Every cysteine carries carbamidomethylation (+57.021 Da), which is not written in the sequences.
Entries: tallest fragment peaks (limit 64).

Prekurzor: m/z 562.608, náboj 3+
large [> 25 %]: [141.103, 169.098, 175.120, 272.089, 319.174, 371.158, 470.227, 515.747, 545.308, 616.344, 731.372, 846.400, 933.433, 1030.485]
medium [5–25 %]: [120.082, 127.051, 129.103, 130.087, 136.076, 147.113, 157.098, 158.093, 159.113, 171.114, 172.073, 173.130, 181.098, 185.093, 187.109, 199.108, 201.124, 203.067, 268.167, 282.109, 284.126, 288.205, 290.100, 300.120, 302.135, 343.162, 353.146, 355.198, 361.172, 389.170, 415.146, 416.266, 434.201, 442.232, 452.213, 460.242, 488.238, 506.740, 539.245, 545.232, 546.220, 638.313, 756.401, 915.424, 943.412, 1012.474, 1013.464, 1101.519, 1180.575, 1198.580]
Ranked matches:
- VSDSVPAPSDDAEQLR | 0.99
Modifications: none | Elemental formula: C69H112N20O29 | Share of listed intensity explained: 76% | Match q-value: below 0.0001 | From protein: Annexin D1 (ANN1, Q9SYT0) | Species: Arabidopsis thaliana
Marked peaks: 157.098 -> PS-28 internal, 158.093 -> y1-17, 159.113 -> a2, 169.098 -> b2-18, 175.120 -> y1, 185.093 -> PS internal, 187.109 -> b2, 203.067 -> SD internal, 268.167 -> VPA internal, 272.089 -> SDS-18 internal, 282.109 -> PSD-18 internal, 284.126 -> b3-18, 288.205 -> y2, 290.100 -> SDS internal, 300.120 -> PSD internal, 302.135 -> b3, 355.198 -> SVPA internal, 361.172 -> a4, 371.158 -> b4-18, 389.170 -> b4, 415.146 -> PSDD internal, 416.266 -> y3, 442.232 -> AEQL internal, 460.242 -> a5, 470.227 -> b5-18, 488.238 -> b5, 506.740 -> y9-18^2+, 515.747 -> y9^2+, 545.308 -> y4, 616.344 -> y5, 638.313 -> b7-18, 731.372 -> y6, 846.400 -> y7, 915.424 -> y8-18, 933.433 -> y8, 1012.474 -> y9-18, 1013.464 -> y9-17, 1030.485 -> y9, 1101.519 -> y10, 1180.575 -> y11-18, 1198.580 -> y11

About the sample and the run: The sample was sourced from Arabidopsis thaliana. The protein sample was treated with trypsin for digestion. The peptides were measured on Q Exactive.